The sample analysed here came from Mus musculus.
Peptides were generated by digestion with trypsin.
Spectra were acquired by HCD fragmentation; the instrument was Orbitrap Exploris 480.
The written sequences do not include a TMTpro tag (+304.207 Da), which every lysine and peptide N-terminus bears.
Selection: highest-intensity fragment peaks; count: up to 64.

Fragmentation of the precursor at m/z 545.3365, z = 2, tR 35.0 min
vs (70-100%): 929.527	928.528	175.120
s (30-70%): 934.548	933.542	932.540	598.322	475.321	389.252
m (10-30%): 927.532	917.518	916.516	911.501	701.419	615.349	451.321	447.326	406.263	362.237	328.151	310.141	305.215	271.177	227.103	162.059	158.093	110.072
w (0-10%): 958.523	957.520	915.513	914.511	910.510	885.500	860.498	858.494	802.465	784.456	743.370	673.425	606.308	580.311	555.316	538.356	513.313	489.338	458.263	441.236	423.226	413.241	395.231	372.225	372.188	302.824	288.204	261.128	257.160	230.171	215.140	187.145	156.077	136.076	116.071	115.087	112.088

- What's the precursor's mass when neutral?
  A neutral mass of 1088.658 Da follows from (m/z − 1.00728) × 2.

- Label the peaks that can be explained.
  y1 at 175.120, y2 at 288.204, y3 at 389.252, y5 at 615.349, b1 at 362.237, b2 at 475.321, b4 at 701.419, b5 at 802.465, y1-NH3 at 158.093, y2-NH3 at 271.177, y3-NH3 at 372.225, y5-NH3 at 598.322, b5-H2O at 784.456, a2 at 447.326, a4 at 673.425, int(PET-H2O) at 310.141, int(PET) at 328.151, int(IPET) at 441.236, immonium R-NH3 at 112.088, tag ion at 305.215

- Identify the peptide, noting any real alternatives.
  GIPETLR
Conf.: 98%

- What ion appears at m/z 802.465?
  What appears at m/z 802.465 is b5, namely the first 5 residues (GIPET), charge 1+.

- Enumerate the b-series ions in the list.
  b1, b2, b4 and b5.

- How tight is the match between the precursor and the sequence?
  The error is +6.4 ppm, given a calculated m/z of 545.3330.